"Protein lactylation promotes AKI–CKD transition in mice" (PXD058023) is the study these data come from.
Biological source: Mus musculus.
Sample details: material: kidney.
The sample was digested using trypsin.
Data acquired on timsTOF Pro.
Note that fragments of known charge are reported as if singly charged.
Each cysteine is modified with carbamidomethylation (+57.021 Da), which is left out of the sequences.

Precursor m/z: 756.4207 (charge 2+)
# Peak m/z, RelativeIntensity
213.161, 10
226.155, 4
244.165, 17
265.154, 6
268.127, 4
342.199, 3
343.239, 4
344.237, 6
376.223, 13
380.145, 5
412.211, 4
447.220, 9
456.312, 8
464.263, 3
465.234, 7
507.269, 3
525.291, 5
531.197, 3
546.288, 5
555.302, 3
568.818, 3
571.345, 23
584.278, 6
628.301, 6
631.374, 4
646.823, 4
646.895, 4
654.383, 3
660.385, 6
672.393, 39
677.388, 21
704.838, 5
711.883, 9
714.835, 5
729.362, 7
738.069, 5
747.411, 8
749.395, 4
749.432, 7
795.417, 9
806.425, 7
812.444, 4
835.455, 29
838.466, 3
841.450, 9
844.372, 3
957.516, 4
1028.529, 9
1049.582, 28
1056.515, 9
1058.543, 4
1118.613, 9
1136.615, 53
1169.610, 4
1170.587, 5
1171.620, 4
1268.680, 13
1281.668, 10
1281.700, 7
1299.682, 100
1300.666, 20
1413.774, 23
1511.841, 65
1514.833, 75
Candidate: VIYSK[hydroxyisobutyryl]YTDLVPK
Probability correct: 90%
Monoisotopic mass: 1510.8283 Da
Intensity explained: 64%
Backbone bonds with an ion: 9 of 11
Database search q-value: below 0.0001
Organism: Mus musculus
Precursor neutral mass: 1510.827 Da
Stretches of unproven order: V1-I2, P11-K12
Fragment ions:
1299.68,y10
1511.84,prec
1136.62,y9
672.39,y6
835.46,y7
1049.58,y8
571.35,y5
677.39,b5
244.17,y2
1268.68,b10
376.22,b3
1281.67,y10-H2O
213.16,b2
1118.61,y9-H2O
1028.53,a8
1056.52,b8
456.31,y4
747.41,prec-H2O 2+
465.23,internal-YSK[hydroxyisobutyryl]
628.30,internal-YSK[hydroxyisobutyryl]Y
525.29,y8 2+
380.15,internal-YTD
226.16,y2-H2O
343.24,y3
412.21,b6-NH3 2+
1169.61,b9
654.38,y6-H2O
568.82,y9 2+